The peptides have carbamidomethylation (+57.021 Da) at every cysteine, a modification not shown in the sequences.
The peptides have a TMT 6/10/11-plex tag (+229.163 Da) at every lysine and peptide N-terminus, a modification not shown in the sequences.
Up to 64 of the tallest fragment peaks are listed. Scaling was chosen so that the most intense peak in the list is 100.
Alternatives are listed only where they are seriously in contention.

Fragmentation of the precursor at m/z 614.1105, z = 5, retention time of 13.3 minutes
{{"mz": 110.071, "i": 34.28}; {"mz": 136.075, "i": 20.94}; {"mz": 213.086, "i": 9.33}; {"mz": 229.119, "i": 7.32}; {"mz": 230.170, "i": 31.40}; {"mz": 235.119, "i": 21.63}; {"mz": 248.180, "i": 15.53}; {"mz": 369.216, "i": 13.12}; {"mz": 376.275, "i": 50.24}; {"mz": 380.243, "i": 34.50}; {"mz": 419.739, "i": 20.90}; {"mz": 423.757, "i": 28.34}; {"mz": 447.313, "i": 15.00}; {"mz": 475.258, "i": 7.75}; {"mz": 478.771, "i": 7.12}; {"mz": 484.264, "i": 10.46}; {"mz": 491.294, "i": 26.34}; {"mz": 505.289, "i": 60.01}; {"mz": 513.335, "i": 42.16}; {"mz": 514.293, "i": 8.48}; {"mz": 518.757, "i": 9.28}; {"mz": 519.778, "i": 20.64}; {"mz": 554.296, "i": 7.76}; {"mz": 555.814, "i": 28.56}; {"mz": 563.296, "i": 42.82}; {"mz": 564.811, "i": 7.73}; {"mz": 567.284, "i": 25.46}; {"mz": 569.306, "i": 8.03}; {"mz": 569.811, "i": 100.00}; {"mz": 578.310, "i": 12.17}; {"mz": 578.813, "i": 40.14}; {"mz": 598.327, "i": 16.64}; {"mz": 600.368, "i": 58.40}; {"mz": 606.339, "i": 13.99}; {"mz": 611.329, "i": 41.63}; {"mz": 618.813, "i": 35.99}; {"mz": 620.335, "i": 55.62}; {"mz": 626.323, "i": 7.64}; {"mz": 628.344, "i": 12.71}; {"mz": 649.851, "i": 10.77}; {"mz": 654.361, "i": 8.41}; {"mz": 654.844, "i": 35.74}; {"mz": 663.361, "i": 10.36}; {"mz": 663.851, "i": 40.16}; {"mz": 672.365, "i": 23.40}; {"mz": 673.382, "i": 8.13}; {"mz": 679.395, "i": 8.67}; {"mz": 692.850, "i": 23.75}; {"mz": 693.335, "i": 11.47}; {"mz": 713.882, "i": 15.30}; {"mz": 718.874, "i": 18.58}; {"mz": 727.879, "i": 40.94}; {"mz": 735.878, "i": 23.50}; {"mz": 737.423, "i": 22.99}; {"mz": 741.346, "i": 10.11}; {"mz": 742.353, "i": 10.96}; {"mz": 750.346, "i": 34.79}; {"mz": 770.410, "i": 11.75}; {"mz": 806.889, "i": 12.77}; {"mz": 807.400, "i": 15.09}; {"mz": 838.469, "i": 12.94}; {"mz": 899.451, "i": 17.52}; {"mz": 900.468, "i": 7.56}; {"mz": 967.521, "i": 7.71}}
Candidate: unknown
Observed mass: 3065.516 Da

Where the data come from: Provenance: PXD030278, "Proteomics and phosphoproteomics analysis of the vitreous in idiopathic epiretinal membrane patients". The sample is from Homo sapiens. Sample conditions: material: vitreous humor. The peptides come from proteins digested with trypsin. For these measurements the instrument was Orbitrap Exploris 480 and fragmentation was done by HCD.